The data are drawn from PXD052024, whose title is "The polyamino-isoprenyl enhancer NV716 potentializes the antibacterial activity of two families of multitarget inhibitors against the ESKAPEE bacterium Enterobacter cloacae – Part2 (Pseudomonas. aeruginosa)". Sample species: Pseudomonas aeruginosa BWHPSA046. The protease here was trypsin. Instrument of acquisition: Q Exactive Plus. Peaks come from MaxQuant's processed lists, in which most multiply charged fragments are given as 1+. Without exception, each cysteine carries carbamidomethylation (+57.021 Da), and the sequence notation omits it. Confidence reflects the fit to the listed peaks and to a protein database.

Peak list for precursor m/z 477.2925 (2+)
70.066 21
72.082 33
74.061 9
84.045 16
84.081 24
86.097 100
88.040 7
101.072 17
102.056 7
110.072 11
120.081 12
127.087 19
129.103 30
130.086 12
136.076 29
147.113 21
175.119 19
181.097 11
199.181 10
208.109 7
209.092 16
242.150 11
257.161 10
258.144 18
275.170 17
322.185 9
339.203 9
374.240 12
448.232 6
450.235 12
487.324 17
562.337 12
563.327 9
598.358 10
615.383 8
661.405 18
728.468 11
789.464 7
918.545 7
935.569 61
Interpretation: QPLQLVQK [confident, 99%]
Theoretical neutral mass: 952.5706 Da
Precursor error: -0.1 ppm
Intensity explained: 68%
Backbone bonds with an ion: 6 of 7
From protein: Homogentisate 1,2-dioxygenase (hmgA, Q9X4G0)
Neutral mass: 952.570 Da
Order not fixed by the main ion series: Q1-P2
Peak identities:
70.066  imm. P
72.082  imm. V
84.045  imm. Q-NH3
84.081  imm. K-NH3
86.097  imm. L/I
101.072  a1
129.103  y1-H2O
130.086  y1-NH3
147.113  y1
208.109  b2-H2O
209.092  b2-NH3
242.150  LQ internal
257.161  y2-H2O
258.144  y2-NH3
275.170  y2
339.203  b3
374.240  y3
450.235  b4-NH3
487.324  y4
562.337  b5-H2O
598.358  y5-NH3
615.383  y5
661.405  b6-H2O
728.468  y6
789.464  b7-H2O